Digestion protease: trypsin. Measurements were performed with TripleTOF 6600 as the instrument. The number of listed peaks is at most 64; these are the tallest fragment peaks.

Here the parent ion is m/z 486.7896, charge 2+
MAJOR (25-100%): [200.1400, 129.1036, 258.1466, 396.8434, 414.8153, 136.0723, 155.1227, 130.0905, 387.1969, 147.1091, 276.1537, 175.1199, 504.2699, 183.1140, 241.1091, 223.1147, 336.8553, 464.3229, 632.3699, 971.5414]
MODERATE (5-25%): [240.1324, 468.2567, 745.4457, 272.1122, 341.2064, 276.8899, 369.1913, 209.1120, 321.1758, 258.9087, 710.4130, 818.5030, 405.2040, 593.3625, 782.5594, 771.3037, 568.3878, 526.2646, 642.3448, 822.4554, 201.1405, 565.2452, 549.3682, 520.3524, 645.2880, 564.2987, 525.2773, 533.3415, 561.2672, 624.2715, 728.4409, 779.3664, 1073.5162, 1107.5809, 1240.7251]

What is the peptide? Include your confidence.
NLLKVEEK - almost certain, 99%

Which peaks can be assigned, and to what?
129.1036  y1-H2O
200.1400  a2
258.1466  y2-H2O
276.1537  y2
387.1969  y3-H2O
405.2040  y3
504.2699  y4
568.3878  b5
632.3699  y5
745.4457  y6